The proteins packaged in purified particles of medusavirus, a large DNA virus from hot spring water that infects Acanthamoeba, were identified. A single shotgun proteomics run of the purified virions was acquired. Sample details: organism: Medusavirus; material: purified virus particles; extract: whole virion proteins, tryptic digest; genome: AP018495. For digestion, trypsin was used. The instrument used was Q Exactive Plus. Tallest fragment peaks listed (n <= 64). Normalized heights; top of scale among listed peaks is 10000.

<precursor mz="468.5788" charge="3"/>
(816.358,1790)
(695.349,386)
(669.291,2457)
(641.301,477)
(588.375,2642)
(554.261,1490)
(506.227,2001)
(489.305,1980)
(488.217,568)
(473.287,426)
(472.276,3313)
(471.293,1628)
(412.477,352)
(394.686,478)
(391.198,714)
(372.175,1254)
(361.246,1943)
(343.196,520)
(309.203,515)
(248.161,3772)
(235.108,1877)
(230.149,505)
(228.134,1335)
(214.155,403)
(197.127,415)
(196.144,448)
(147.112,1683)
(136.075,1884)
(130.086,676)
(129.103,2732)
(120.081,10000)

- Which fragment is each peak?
  y1 +K	147.112
y2 +T	248.161
y3 +I	361.246
y4 +Q	489.305
y5 +V	588.375
b3 +DFK	391.198
b4 +D	506.227
b5 +Y	669.291
b6 +F	816.358
y1-H2O	129.103
y1-NH3	130.086
y2-H2O	230.149
y4-H2O	471.293
y4-NH3	472.276
b4-H2O	488.217
a2	235.108
VQ internal	228.134
QIT internal	343.196
FKDY internal	554.261
Imm-F	120.081
Imm-Y	136.075

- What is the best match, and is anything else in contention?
  DFKDYFVQITK [0.99]

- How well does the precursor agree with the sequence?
  The computed m/z is 468.5784; the error is therefore +0.9 ppm.

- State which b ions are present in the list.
  b3, b4, b5 and b6.

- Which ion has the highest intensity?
  Ion: Imm-F. m/z: 120.081. Corresponds to the immonium ion of phenylalanine.